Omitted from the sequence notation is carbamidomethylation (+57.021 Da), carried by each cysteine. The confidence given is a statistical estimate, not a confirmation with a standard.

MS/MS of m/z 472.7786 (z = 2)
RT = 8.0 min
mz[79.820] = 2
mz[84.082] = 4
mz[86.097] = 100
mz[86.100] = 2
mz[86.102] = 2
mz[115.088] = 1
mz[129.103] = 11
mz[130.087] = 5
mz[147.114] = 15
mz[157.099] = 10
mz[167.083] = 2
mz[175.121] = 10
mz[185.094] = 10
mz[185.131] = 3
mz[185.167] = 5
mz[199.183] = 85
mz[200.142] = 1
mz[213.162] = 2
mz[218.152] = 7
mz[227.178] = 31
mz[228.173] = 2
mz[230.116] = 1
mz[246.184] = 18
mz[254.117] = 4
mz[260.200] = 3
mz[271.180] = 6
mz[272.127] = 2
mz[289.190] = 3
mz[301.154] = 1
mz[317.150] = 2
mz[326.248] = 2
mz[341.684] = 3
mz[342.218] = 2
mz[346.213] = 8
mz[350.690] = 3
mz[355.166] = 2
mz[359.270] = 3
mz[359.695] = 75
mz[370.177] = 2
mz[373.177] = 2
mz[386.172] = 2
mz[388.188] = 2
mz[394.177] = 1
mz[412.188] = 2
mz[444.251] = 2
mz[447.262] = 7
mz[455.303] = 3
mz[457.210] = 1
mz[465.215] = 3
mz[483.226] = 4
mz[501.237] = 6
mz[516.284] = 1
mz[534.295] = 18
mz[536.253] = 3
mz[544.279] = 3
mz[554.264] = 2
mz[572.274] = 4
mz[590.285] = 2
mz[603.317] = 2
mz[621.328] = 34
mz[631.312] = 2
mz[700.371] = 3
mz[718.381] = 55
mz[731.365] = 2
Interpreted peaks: y1 +K at 147.114, y2 +A at 218.152, y3 +A at 289.190, y4 +G at 346.213, y5 +T at 447.262, y6 +S at 534.295, y7 +S at 621.328, y8 +P at 718.381, y8(2+) at 359.695, b2 +II at 227.178, y1-18 at 129.103, y1-17 at 130.087, y2-18 at 200.142, y3-18 at 271.180, y6-18 at 516.284, y7-18 at 603.317, y8-18 at 700.371, y8-18(2+) at 350.690, a2 at 199.183, internal-PS-28 at 157.099, internal-PS-18 at 167.083, internal-PS at 185.094, internal-TGA at 230.116, internal-PSS-18 at 254.117, internal-PSS at 272.127, internal-TGAA at 301.154, internal-STGA at 317.150, internal-PSST at 373.177, internal-PSSTGA at 501.237, imm K-17 at 84.082, imm L/I at 86.097
Match: IIPSSTGAAK 99%
Molecular formula: C41H73N11O14
Calculated mass: 943.5338 Da
Precursor mass error: +9.3 ppm
Intensity explained: 84%
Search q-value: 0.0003
Observed mass: 943.543 Da
Order taken from the database: none

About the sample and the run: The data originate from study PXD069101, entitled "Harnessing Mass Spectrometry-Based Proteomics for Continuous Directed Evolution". This one is from Saccharomyces cerevisiae. Sample details: method: nano C18 LC, Orbitrap Fusion DDA, label-free. The digest was prepared with trypsin. The peptide ions were fragmented by HCD.